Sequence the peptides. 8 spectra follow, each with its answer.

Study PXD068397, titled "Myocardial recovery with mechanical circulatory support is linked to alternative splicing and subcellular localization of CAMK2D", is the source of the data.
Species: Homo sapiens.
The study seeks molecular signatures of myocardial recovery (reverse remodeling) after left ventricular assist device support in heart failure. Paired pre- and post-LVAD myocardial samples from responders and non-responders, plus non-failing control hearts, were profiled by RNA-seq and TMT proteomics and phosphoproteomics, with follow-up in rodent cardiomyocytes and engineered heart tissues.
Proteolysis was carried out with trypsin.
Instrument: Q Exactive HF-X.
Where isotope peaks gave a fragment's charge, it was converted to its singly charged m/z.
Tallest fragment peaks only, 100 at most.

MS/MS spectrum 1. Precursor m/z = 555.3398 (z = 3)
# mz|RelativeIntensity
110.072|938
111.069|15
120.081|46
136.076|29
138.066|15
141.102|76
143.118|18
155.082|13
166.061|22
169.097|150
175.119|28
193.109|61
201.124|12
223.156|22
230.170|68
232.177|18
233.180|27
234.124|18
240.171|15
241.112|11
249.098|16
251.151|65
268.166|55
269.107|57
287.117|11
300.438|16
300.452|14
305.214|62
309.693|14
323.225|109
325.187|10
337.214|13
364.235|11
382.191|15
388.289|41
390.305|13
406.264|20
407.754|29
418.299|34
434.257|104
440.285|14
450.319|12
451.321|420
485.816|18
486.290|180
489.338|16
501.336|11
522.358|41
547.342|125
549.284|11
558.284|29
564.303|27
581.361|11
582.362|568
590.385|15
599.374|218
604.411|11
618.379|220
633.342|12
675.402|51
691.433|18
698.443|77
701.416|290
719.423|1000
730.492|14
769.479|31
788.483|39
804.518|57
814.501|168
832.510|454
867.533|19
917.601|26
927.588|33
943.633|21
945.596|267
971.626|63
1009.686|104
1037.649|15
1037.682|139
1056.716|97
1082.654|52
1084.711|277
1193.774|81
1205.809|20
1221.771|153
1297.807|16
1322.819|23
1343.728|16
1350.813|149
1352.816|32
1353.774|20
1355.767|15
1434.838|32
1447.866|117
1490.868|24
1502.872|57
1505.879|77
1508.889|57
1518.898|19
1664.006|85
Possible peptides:
* (tmtpro)-ELATLLHMK(tmtpro)	99%
Monoisotopic mass: 1662.9988 Da
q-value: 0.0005
Fragment assignments:
y1: 451.321
y2: 582.362
b1: 434.257
b2: 547.342
b3: 618.379
b4: 719.423
b5: 832.510
b6: 945.596
b7: 1082.654
b4-H2O: 701.416
b5-H2O: 814.501
b6-H2O: 927.588
a1: 406.264
a3: 590.385
a4: 691.433
a5: 804.518
a6: 917.601
precursor: 1664.006
int LH-CO: 223.156
int HM-CO: 241.112
int LH: 251.151
int HM: 269.107
int LLH: 364.235
int LHM: 382.191
immonium H: 110.072
whole tag: 305.214

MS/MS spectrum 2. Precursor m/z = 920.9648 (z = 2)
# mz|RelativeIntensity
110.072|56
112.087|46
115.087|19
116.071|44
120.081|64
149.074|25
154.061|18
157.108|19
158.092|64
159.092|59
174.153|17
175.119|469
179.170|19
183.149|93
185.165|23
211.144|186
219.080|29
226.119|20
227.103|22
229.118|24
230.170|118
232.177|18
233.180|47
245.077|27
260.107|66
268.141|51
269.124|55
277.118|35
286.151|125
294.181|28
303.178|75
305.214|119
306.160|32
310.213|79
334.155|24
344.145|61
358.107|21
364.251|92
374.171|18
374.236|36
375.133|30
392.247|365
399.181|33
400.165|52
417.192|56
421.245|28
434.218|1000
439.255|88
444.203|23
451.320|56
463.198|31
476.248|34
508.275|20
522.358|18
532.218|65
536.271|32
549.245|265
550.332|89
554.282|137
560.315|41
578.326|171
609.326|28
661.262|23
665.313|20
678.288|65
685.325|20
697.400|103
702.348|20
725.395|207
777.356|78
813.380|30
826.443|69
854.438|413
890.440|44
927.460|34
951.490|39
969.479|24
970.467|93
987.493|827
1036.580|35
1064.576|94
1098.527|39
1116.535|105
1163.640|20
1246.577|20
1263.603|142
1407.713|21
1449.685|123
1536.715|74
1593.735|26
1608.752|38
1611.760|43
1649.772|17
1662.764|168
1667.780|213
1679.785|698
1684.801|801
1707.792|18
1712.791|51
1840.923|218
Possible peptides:
* (tmtpro)-SWFEPLVEDMQR	99%
Monoisotopic mass: 1839.9150 Da
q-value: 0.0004
Fragment assignments:
y1: 175.119
y2: 303.178
y3: 434.218
y4: 549.245
y5: 678.288
y6: 777.356
y7: 890.440
y8: 987.493
y9: 1116.535
y10: 1263.603
y11: 1449.685
b1: 392.247
b2: 578.326
b3: 725.395
b4: 854.438
b5: 951.490
b6: 1064.576
b7: 1163.640
b9: 1407.713
y1-H2O: 157.108
y1-NH3: 158.092
y2-NH3: 286.151
y3-NH3: 417.192
y4-NH3: 532.218
y5-NH3: 661.262
y8-H2O: 969.479
y8-NH3: 970.467
y9-H2O: 1098.527
y10-NH3: 1246.577
b2-H2O: 560.315
b11-NH3: 1649.772
a1: 364.251
a2: 550.332
a3: 697.400
a4: 826.443
a6: 1036.580
precursor: 1840.923
int PL-CO: 183.149
int PL: 211.144
int EP: 227.103
int VE: 229.118
int ED: 245.077
int MQ: 260.107
int FE: 277.118
int WF-CO: 306.160
int PLV: 310.213
int WF: 334.155
int VED: 344.145
int FEP: 374.171
int DMQ: 375.133
int EPLV: 439.255
int WFE: 463.198
int PLVED: 554.282
int PLVEDM: 685.325
immonium R-NH3: 112.087
immonium F: 120.081
immonium W: 159.092
whole tag: 305.214

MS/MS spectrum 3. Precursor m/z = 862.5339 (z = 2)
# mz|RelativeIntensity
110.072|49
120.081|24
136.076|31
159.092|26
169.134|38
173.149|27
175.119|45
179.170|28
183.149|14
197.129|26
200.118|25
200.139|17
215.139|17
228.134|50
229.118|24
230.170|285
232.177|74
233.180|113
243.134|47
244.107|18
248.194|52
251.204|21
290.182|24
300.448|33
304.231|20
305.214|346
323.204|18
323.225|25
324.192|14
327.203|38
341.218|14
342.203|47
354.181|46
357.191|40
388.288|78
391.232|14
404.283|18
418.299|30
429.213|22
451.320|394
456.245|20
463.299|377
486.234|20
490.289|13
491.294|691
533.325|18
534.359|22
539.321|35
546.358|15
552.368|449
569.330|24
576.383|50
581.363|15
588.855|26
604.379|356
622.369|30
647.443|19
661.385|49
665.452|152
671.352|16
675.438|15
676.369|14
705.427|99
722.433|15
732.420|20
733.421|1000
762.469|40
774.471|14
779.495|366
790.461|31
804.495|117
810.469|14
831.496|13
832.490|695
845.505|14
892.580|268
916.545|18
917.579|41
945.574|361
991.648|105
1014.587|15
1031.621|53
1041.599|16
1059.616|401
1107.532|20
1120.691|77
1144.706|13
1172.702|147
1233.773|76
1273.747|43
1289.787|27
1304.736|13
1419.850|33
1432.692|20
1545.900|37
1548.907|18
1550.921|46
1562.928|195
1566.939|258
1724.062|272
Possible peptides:
* (tmtpro)-WLEVINITK(tmtpro)	99%
Monoisotopic mass: 1723.0529 Da
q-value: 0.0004
Fragment assignments:
y1: 451.320
y2: 552.368
y3: 665.452
y4: 779.495
y5: 892.580
y6: 991.648
y7: 1120.691
y8: 1233.773
b1: 491.294
b2: 604.379
b3: 733.421
b4: 832.490
b5: 945.574
b6: 1059.616
b7: 1172.702
b8: 1273.747
y2-H2O: 534.359
y3-H2O: 647.443
y4-NH3: 762.469
b6-H2O: 1041.599
a1: 463.299
a2: 576.383
a3: 705.427
a4: 804.495
a5: 917.579
a6: 1031.621
a7: 1144.706
precursor: 1724.062
int IT-H2O: 197.129
int IN-CO: 200.139
int IT: 215.139
int IN: 228.134
int EV: 229.118
int LE: 243.134
int LEV-H2O: 324.192
int VIN: 327.203
int INI: 341.218
int LEV: 342.203
int EVIN: 456.245
immonium W: 159.092
whole tag: 305.214

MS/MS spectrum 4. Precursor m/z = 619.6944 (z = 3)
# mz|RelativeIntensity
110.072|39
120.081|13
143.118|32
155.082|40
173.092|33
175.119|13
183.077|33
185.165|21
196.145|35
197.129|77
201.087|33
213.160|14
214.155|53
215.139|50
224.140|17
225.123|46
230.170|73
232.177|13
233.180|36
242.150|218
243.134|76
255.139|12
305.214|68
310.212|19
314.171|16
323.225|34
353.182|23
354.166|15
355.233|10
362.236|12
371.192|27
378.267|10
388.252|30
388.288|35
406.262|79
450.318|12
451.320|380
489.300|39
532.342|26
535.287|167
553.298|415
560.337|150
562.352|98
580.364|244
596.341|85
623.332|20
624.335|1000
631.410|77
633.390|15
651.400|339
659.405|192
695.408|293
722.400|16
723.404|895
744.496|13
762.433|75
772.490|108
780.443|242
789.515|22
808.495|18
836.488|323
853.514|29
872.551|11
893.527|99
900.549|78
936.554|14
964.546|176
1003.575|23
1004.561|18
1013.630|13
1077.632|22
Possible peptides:
* (tmtpro)-TM(ox)AVLQIEAEK(tmtpro)	99%
Monoisotopic mass: 1856.0574 Da
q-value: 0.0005
Fragment assignments:
y1: 451.320
y2: 580.364
y3: 651.400
y4: 780.443
y5: 893.527
b1: 406.262
b2: 553.298
b3: 624.335
b4: 723.404
b5: 836.488
b6: 964.546
b7: 1077.632
y2-H2O: 562.352
y3-H2O: 633.390
y4-H2O: 762.433
y6-H2O: 1003.575
y6-NH3: 1004.561
b2-CH4SO: 489.300
b2-H2O: 535.287
b3-CH4SO: 560.337
b4-CH4SO: 659.405
b5-CH4SO: 772.490
b6-CH4SO: 900.549
b7-CH4SO: 1013.630
a1: 378.267
a3: 596.341
a4: 695.408
a5: 808.495
a6: 936.554
int EA-CO: 173.092
int EA-H2O: 183.077
int VL-CO: 185.165
int EA: 201.087
int VL: 213.160
int LQ-CO: 214.155
int IE-CO: 215.139
int IE-H2O: 225.123
int LQ: 242.150
int IE: 243.134
int IEA: 314.171
int QIE-H2O: 353.182
int LQI: 355.233
int QIE: 371.192
whole tag: 305.214

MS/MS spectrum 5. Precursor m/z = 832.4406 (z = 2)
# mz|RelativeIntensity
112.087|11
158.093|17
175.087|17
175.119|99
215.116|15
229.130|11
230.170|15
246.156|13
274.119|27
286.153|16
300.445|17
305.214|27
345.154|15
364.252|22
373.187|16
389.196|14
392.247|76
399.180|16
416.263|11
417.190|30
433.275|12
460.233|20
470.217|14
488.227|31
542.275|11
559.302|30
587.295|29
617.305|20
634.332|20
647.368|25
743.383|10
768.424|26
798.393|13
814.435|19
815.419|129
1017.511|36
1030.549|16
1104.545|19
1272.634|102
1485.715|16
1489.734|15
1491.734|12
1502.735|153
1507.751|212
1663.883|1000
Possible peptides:
* (tmtpro)-SPASPSQAPYAQR	90%
Monoisotopic mass: 1662.8650 Da
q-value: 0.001
Fragment assignments:
y1: 175.119
y5: 634.332
y9: 1017.511
y10: 1104.545
y12: 1272.634
b1: 392.247
b4: 647.368
b8: 1030.549
y1-NH3: 158.093
y2-NH3: 286.153
y5-NH3: 617.305
a1: 364.252
precursor: 1663.883
immonium R-NH3: 112.087
whole tag: 305.214

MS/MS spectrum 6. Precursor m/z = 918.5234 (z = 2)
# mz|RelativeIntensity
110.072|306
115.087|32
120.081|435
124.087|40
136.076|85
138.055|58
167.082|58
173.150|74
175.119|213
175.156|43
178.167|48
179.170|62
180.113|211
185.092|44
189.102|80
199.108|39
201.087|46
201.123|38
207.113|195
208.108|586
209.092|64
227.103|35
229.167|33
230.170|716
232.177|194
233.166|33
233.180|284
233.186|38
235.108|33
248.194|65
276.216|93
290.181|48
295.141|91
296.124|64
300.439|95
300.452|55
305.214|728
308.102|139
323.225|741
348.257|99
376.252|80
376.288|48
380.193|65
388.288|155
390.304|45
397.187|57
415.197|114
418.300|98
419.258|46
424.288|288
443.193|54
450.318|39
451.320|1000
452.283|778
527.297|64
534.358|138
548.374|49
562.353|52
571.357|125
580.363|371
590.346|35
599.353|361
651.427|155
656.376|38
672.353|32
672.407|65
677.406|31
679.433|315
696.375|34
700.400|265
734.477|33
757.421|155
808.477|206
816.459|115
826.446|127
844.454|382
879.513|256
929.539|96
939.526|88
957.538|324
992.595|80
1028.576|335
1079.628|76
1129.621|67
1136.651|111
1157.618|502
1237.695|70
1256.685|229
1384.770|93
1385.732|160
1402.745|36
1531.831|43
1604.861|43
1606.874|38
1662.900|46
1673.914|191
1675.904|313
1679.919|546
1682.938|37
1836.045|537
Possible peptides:
* (tmtpro)-FFTGSLAEVEK(tmtpro)	99%
Monoisotopic mass: 1835.0326 Da
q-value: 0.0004
Fragment assignments:
y1: 451.320
y2: 580.363
y3: 679.433
y4: 808.477
y5: 879.513
y6: 992.595
y7: 1079.628
y8: 1136.651
y9: 1237.695
y10: 1384.770
b1: 452.283
b2: 599.353
b3: 700.400
b4: 757.421
b5: 844.454
b6: 957.538
b7: 1028.576
b8: 1157.618
b9: 1256.685
b10: 1385.732
y2-H2O: 562.353
b5-H2O: 826.446
b6-H2O: 939.526
a1: 424.288
a2: 571.357
a3: 672.407
a5: 816.459
a6: 929.539
a8: 1129.621
precursor: 1836.045
int AE: 201.087
int SL: 201.123
immonium F: 120.081
whole tag: 305.214

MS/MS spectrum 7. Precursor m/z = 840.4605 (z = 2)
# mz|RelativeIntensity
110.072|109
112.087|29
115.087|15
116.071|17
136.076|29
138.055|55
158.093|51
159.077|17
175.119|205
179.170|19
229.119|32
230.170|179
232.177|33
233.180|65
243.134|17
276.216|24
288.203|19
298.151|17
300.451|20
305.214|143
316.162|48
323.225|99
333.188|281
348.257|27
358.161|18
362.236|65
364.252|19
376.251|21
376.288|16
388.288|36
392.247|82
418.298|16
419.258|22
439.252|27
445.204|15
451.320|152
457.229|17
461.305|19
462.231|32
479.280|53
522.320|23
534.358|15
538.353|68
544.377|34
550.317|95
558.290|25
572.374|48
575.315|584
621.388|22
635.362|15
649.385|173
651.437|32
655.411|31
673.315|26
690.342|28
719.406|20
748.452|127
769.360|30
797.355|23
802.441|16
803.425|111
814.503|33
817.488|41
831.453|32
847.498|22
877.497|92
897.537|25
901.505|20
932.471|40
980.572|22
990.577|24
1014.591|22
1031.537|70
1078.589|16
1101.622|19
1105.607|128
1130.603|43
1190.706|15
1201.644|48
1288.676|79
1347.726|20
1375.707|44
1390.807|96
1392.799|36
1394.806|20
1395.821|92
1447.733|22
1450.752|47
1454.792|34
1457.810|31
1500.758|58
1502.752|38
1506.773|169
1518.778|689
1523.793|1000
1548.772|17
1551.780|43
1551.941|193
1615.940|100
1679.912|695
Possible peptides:
* (tmtpro)-SSAVVELDLEGTR	99%
Monoisotopic mass: 1678.9062 Da
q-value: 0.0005
Fragment assignments:
y1: 175.119
y3: 333.188
y4: 462.231
y5: 575.315
y6: 690.342
y7: 803.425
y8: 932.471
y9: 1031.537
y10: 1130.603
y11: 1201.644
y12: 1288.676
b1: 392.247
b2: 479.280
b3: 550.317
b4: 649.385
b5: 748.452
b6: 877.497
b7: 990.577
b8: 1105.607
b10: 1347.726
y1-NH3: 158.093
y3-NH3: 316.162
y4-NH3: 445.204
y5-NH3: 558.290
y6-NH3: 673.315
a1: 364.252
a3: 522.320
a4: 621.388
precursor-H2O(2+): 831.453
precursor: 1679.912
int ELD: 358.161
int VELD: 457.229
immonium R-NH3: 112.087
whole tag: 305.214

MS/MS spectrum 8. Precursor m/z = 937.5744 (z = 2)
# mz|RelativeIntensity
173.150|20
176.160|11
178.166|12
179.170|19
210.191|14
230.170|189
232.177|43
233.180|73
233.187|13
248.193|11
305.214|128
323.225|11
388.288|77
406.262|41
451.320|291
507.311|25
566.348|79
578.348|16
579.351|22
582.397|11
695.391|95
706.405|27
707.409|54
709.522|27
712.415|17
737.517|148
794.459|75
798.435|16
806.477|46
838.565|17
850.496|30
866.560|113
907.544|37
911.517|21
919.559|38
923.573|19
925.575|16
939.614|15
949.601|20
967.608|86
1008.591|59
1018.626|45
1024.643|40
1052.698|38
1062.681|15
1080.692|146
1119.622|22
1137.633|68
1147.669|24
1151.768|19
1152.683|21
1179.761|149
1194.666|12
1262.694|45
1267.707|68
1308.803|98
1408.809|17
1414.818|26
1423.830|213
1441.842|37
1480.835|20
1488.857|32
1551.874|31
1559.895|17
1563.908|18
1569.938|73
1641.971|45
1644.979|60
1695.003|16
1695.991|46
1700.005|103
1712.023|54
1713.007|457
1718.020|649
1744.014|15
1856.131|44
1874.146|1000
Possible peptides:
* (tmtpro)-K(tmtpro)ETLVEDK(tmtpro)	99%
Monoisotopic mass: 1873.1342 Da
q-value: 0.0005
Fragment assignments:
y1: 451.320
y2: 566.348
y3: 695.391
y4: 794.459
y5: 907.544
y6: 1008.591
y7: 1137.633
b1: 737.517
b2: 866.560
b3: 967.608
b4: 1080.692
b5: 1179.761
b6: 1308.803
b7: 1423.830
b7(2+): 712.415
y7-H2O: 1119.622
b3-H2O: 949.601
b4-H2O: 1062.681
a1: 709.522
a2: 838.565
a3: 939.614
a4: 1052.698
a5: 1151.768
precursor: 1874.146
whole tag: 305.214